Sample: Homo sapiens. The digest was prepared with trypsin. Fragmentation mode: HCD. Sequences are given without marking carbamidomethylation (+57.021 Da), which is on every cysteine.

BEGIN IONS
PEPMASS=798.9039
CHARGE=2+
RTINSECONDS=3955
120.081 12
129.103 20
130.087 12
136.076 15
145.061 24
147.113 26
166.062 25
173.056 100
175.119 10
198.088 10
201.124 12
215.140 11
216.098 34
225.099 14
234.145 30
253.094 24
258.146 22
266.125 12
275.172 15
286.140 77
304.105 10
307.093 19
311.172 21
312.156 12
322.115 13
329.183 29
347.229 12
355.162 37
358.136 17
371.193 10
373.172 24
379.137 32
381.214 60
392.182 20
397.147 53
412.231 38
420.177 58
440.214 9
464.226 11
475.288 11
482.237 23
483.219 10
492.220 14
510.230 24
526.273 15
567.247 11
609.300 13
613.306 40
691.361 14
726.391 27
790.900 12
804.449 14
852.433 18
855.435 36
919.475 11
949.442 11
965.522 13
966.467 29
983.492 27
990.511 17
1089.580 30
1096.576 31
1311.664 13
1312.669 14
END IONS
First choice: (carb)-ELSQLQELSNHQK
Confidence: 0.99
Lower-ranked matches: nothing close
Modified residues: carbamylation on the N-terminus
Share of listed intensity explained: 52%
Bond coverage: 12 of 12
Source protein: Kinesin heavy chain isoform 5C (KIF5C, O60282)
Position in protein: 532-544
Taxon: Homo sapiens
Annotation:
m/z 129.103: y1-H2O
m/z 130.087: y1-NH3
m/z 145.061: a1
m/z 147.113: y1
m/z 173.056: b1
m/z 198.088: internal SQ-H2O
m/z 201.124: internal LS
m/z 216.098: internal SQ
m/z 258.146: a2
m/z 266.125: internal HQ
m/z 275.172: y2
m/z 286.140: b2
m/z 311.172: internal LSQ-H2O
m/z 329.183: internal LSQ
m/z 355.162: b3-H2O
m/z 371.193: internal LQE
m/z 373.172: b3
m/z 412.231: y3
m/z 483.219: b4-H2O
m/z 526.273: y4
m/z 613.306: y5
m/z 726.391: y6
m/z 855.435: y7
m/z 966.467: y8-NH3
m/z 983.492: y8
m/z 1096.576: y9
m/z 1311.664: y11
m/z 1312.669: y11 isotope